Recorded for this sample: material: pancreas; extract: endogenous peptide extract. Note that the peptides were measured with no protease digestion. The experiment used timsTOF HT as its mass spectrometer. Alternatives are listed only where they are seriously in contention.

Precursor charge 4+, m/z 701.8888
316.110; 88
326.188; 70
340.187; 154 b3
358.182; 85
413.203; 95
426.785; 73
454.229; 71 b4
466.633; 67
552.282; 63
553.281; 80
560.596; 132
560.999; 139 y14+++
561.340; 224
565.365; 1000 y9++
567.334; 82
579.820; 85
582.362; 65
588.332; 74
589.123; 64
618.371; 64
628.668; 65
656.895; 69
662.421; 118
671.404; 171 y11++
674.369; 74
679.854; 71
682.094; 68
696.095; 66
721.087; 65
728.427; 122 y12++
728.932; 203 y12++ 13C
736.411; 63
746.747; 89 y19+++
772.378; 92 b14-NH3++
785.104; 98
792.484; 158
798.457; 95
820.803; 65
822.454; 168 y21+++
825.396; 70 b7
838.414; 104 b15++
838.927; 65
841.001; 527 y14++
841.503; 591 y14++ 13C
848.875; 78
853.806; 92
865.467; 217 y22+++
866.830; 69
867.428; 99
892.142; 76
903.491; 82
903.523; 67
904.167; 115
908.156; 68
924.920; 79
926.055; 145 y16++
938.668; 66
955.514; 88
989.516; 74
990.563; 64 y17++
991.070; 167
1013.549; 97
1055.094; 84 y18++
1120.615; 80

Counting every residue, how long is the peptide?
Number of residues: 24.

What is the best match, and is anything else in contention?
* PLENLEEEGLPKNPDLRIAQLRFL (99%)

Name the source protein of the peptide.
26S proteasome non-ATPase regulatory subunit 6 (Psmd6, Q99JI4), residues 2 to 25.